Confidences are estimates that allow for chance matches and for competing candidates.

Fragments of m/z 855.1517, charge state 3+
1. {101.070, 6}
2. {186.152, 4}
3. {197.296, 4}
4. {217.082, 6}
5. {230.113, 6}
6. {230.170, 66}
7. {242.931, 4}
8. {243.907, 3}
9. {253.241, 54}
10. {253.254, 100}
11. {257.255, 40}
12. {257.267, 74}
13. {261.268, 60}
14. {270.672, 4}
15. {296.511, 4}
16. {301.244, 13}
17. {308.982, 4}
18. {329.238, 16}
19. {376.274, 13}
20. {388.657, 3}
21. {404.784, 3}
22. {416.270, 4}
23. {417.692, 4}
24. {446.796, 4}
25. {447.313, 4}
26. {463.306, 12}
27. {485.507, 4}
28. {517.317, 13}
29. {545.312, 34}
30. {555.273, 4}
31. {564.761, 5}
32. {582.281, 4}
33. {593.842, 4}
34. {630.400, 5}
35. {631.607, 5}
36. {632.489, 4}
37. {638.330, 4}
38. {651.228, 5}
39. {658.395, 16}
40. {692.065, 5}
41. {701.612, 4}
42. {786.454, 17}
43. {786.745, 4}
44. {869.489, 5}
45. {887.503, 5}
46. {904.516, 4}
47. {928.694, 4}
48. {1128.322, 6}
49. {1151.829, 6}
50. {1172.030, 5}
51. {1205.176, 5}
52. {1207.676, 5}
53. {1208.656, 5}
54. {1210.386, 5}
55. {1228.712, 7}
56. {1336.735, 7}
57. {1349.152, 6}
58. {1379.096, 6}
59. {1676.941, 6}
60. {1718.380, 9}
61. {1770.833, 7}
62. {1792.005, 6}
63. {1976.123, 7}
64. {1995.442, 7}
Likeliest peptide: [+229.1629]-VSEIQTQLVEEEEK[+229.1629]SK[+229.1629]
Chance of being right: 99%
Modified residues: a TMT 6/10/11-plex tag on the N-terminus, a TMT 6/10/11-plex tag on K14 and a TMT 6/10/11-plex tag on K16
Elemental formula: C103[13C]12H194N23[15N]3O38
Calculated mass: 2562.4361 Da
Backbone bonds with an ion: 9 of 15
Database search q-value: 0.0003
Source protein: Myosin heavy chain (MGAL_10B062845, A0A8B6EPW8)
Protein positions: 533-548
Taxon: Mytilus galloprovincialis
Precursor neutral mass: 2562.433 Da
Order not shown by the fragments: Q7-V9, E10-K14
What each peak is: {"y1 +K[+229.1629]": 376.274, "y2 +S": 463.306, "y7": 1336.735, "y10 +QLV": 1676.941, "b1 +[+229.1629]-V": 329.238, "b2 +S": 416.270, "b3 +E": 545.312, "b4 +I": 658.395, "b5 +Q": 786.454, "b6 +T": 887.503, "b6-H2O": 869.489, "a1": 301.244, "a3": 517.317, "a4": 630.400, "imm(Q)": 101.070, "whole tag": 230.170}

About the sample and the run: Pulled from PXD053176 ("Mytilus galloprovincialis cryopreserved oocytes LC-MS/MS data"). The analysed material came from Mytilus galloprovincialis. Sample details: material: oocytes; multiplexed conditions: seawater control, DMSO 1.5 M, ethylene glycol 1.5 M, each cryoprotectant with flash freezing or monitored slow freezing; fraction: 3. Proteins were proteolysed with trypsin. For these measurements the instrument was LTQ Orbitrap Elite.